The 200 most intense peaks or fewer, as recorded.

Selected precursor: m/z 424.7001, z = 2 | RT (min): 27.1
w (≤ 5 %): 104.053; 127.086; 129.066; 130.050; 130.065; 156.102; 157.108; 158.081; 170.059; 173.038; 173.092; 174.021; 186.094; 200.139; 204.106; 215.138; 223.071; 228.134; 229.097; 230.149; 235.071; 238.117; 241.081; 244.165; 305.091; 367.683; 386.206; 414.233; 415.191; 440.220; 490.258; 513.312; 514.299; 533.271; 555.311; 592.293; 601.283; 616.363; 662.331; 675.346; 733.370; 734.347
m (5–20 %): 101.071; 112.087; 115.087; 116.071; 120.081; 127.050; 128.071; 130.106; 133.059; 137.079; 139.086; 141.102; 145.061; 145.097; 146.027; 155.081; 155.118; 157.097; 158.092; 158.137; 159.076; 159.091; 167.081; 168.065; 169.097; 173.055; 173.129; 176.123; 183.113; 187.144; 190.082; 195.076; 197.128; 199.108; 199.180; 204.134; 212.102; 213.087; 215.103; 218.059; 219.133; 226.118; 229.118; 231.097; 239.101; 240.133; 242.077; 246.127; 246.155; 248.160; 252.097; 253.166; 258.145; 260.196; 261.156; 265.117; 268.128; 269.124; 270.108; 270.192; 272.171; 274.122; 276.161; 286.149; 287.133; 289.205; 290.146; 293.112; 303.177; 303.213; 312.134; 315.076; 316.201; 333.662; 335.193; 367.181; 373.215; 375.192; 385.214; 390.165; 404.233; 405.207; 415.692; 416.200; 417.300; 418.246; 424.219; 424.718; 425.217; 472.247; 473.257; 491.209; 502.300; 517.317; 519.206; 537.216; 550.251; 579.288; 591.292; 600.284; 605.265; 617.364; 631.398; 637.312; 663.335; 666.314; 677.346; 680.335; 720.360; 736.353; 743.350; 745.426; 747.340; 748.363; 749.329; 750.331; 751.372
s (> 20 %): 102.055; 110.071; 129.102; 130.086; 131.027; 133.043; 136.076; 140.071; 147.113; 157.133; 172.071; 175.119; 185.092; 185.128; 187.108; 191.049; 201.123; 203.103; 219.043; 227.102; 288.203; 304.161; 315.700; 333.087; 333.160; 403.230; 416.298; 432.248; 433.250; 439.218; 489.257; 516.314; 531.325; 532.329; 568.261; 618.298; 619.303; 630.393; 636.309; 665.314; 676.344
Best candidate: DGC(cam)IVER - secure, 99%
Molecular formula: C33H57N11O13S
Calculated monoisotopic mass: 847.3858 Da
Mass error: -0.2 ppm
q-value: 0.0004
Organism: Homo sapiens
Precursor neutral mass: 847.386 Da
Residues the ladder does not order: none
Annotated peaks: 102.055 = Imm-E | 112.087 = Imm-R-NH3 | 133.043 = Imm-C(cam) | 145.061 = a2 | 157.108 = y1-H2O | 158.092 = y1-NH3 | 173.055 = b2 | 175.119 = y1 | 176.123 = y1+i | 286.149 = y2-H2O | 287.133 = y2-NH3 | 304.161 = y2 | 305.091 = a3 | 315.076 = b3-H2O | 333.087 = b3 | 386.206 = y3-NH3 | 403.230 = y3 | 404.233 = y3+i | 415.692 = prec-H2O^2 | 516.314 = y4 | 517.317 = y4+i | 676.344 = y5 | 677.346 = y5+i | 733.370 = y6
Further peaks fit a co-eluting peptide: LAPEYEK, charge 2, m/z 425.22; its peaks: 147.113 = y1 | 185.128 = b2 | 439.218 = y3 | 568.261 = y4 | 665.314 = y5 | 736.353 = y6

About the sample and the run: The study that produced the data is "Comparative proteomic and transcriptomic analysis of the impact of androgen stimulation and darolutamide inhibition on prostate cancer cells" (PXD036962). The material is from Homo sapiens. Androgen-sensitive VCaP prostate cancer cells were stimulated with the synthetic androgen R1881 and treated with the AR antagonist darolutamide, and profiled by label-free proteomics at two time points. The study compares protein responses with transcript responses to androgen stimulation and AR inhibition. The peptides result from digestion with trypsin. Spectra were acquired by HCD fragmentation; the instrument was Q Exactive Plus.